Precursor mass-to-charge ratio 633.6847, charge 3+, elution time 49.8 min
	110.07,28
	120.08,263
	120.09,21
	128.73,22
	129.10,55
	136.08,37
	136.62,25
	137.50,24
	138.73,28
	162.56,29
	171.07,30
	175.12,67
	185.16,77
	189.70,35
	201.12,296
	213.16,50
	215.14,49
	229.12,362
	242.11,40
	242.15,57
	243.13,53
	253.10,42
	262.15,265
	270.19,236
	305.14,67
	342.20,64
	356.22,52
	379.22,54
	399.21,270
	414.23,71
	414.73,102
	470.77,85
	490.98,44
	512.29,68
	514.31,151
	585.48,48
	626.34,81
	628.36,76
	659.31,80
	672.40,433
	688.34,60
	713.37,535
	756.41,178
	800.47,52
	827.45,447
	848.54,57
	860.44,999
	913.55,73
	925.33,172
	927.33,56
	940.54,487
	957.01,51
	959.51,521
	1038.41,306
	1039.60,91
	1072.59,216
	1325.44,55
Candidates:
* RIPFNQALVFSNLHSR (prob. 0.99)
Elemental formula: C86H135N27O22 | From protein: Probable ATP-dependent RNA helicase DDX20 (DDX20, Q9UHI6) | Neutral mass: 1898.032 Da | Stretches of unproven order: R1-I2, P3-F4
Peaks accounted for: 175.12 = y1, 262.15 = y2, 399.21 = y3, 512.29 = y4, 626.34 = y5, 713.37 = y6, 860.44 = y7, 959.51 = y8, 1072.59 = y9, 270.19 = b2, 514.31 = b4, 628.36 = b5, 756.41 = b6, 827.45 = b7, 414.23 = b7++, 940.54 = b8, 470.77 = b8++, 1039.60 = b9, 185.16 = LV-CO internal, 213.16 = LV internal, 110.07 = Imm-H, 120.08 = Imm-F

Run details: Organism of origin: Homo sapiens. Fragmentation mode: HCD.